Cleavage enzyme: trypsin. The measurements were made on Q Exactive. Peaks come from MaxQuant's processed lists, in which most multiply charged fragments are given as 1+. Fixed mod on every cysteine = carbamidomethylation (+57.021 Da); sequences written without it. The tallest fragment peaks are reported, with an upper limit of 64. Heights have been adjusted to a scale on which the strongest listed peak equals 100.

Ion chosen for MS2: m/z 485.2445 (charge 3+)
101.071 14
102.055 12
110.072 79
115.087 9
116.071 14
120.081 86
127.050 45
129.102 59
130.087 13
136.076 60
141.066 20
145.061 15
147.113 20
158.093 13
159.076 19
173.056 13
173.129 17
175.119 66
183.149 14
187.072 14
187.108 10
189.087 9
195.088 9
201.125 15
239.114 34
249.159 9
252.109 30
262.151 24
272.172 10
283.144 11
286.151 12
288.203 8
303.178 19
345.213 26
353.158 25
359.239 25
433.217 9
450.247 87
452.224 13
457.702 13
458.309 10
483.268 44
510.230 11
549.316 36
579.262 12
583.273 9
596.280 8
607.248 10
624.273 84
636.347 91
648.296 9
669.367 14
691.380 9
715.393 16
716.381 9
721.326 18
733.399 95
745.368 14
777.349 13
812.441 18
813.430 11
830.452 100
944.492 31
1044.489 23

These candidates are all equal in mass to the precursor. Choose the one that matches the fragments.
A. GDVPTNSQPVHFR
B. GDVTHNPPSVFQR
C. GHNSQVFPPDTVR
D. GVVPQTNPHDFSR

B, which is GDVTHNPPSVFQR. Matched b and y ions: 2 for A, 12 for B, 2 for C and 2 for D.

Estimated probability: 99%
Peak assignments: 101.07 imm. Q, 110.07 imm. H, 120.08 imm. F, 145.06 a2, 158.09 y1-NH3, 173.06 b2, 173.13 internal-VT-CO, 175.12 y1, 187.11 internal-SV, 201.13 internal-VT, 239.11 internal-TH, 252.11 internal-HN, 286.15 y2-NH3, 303.18 y2, 353.16 internal-THN, 433.22 y3-NH3, 450.25 y3, 452.22 internal-VTHN, 510.23 b5, 549.32 y4, 596.28 a6, 607.25 b6-NH3, 624.27 b6, 636.35 y5, 715.39 y6-H2O, 721.33 b7, 733.40 y6, 812.44 y7-H2O, 813.43 y7-NH3, 830.45 y7, 944.49 y8